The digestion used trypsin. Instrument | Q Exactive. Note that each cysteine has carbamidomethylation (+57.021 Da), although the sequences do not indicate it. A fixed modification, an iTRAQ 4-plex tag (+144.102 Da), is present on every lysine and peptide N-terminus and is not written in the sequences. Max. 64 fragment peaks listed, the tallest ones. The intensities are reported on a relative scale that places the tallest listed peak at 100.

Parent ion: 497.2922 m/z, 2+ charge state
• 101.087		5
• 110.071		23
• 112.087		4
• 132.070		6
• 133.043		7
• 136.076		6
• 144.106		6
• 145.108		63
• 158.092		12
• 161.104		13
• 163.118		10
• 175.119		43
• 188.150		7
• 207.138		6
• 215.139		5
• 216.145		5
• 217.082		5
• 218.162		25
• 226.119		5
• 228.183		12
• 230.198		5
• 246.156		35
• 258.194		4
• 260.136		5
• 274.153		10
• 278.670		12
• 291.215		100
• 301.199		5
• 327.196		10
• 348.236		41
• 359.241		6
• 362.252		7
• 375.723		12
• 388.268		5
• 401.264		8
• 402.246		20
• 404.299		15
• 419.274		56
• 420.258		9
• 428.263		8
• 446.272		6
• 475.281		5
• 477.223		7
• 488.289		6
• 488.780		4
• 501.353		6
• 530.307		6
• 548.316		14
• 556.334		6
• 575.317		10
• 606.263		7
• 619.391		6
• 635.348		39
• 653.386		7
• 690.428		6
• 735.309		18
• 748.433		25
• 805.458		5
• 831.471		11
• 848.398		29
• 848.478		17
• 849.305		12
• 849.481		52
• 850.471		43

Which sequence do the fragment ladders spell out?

For precursor m/z 497.2922 and charge 2+: neutral mass 992.570 Da.

Beginning at water plus a proton (19.018), read the y ions from the C-terminus:
y1 291.215: +272.197 = K(+144.10)
y2 348.236: +57.021 = G
y3 419.274: +71.038 = A
y4 548.316: +129.042 = E
y5 635.348: +87.032 = S
y6 748.433: +113.085 = L/I
Intact peptide (MH+) less the final y ion: 245.14 = T with the terminal +144.10

b series, reading in from the N-terminus, initial value a proton (1.007):
b1 246.156: +245.149 = T with the terminal +144.10
b2 359.241: +113.085 = L/I
b3 446.272: +87.031 = S
b4 575.317: +129.045 = E
Final b -> MH+ less water: 400.25 = possibly K(+144.10) + Q (order not shown)

Answer: the peptide is TLSEAGK, with calculated mass 992.575 Da. Caveat: nothing in these steps tells L from I.

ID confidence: high, 99%
Labelled peaks:
  291.215 y1
  348.236 y2
  419.274 y3
  548.316 y4
  635.348 y5
  748.433 y6
  246.156 b1
  359.241 b2
  446.272 b3
  575.317 b4
  401.264 y3-H2O
  402.246 y3-NH3
  530.307 y4-H2O
  428.263 b3-H2O
  218.162 a1
  488.289 p-H2O²⁺
  488.780 p-NH3²⁺
  217.082 int. SE
  145.108 tag ion